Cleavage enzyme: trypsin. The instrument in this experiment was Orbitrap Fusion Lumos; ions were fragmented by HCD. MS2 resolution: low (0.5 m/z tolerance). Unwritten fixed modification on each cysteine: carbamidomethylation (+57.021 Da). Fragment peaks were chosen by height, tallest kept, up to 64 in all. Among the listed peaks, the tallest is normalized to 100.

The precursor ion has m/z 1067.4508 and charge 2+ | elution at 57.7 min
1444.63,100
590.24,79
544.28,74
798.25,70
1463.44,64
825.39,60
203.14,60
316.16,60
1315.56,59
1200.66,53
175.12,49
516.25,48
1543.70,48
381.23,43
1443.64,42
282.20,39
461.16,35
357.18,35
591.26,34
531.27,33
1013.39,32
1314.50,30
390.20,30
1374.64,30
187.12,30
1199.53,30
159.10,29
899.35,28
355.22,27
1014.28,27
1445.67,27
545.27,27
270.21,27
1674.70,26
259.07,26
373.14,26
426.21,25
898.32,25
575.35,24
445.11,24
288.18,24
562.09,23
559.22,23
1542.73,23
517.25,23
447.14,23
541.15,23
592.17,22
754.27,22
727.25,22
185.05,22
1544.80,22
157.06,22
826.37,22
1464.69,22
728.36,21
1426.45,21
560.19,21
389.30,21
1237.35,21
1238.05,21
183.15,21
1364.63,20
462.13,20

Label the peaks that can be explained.
y3 +ITR: 389.30
y4 +W: 575.35
y6 +CY: 898.32
y7 +D: 1013.39
y9 +SV: 1199.53
y10 +D: 1314.50
y11 +E: 1443.64
y12 +V: 1542.73
b2 +AM: 203.14
b4 +EE: 461.16
b5 +M: 592.17
y1-H2O: 157.06
y2-NH3: 259.07
b2-H2O: 185.05
y1 or a2: 175.12
imm. W: 159.10
y7 isotope: 1014.28

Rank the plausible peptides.
AMEEMVEDSVDCYWITR [almost certain, 99%]

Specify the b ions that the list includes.
b2, b4 and b5.

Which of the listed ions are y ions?
y3, y4, y6, y7, y9, y10, y11 and y12.